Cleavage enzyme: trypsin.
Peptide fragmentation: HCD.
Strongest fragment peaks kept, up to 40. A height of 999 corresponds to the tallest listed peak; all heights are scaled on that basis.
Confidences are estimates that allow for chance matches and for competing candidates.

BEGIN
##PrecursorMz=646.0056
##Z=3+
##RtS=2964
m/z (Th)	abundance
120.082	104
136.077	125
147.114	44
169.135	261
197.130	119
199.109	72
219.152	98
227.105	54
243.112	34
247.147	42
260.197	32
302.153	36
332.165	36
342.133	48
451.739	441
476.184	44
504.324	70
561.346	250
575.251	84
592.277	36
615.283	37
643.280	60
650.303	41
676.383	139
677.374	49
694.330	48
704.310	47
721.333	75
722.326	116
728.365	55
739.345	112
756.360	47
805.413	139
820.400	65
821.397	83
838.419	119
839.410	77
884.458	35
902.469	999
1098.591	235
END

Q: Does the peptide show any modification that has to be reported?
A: No, there is none to report.

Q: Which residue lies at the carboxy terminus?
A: Lysine, written K.

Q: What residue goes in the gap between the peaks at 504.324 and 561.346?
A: A difference of 57.022 is observed; it matches glycine (G), residue mass 57.021.

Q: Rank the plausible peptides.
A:
1. VFNGASYVPVPEDGPFLK - confident, 99%

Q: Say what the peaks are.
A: y1 147.114, y2 260.197, y4 504.324, y5 561.346, y6 676.383, y7 805.413, y8 902.469, y8++ 451.739, y10 1098.591, b2 247.147, b7 739.345, b8 838.419, y8-H2O 884.458, b7-H2O 721.333, b7-NH3 722.326, b8-H2O 820.400, b8-NH3 821.397, a2 219.152, int(VP-CO) 169.135, int(VP) 197.130, int(PE-CO) 199.109, int(PE) 227.105, int(NGA) 243.112, int(GPF) 302.153, int(PED) 342.133, int(PEDGPF) 643.280, imm. F 120.082, imm. Y 136.077

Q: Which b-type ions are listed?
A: b2, b7 and b8.

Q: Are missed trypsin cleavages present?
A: Missed sites: 0.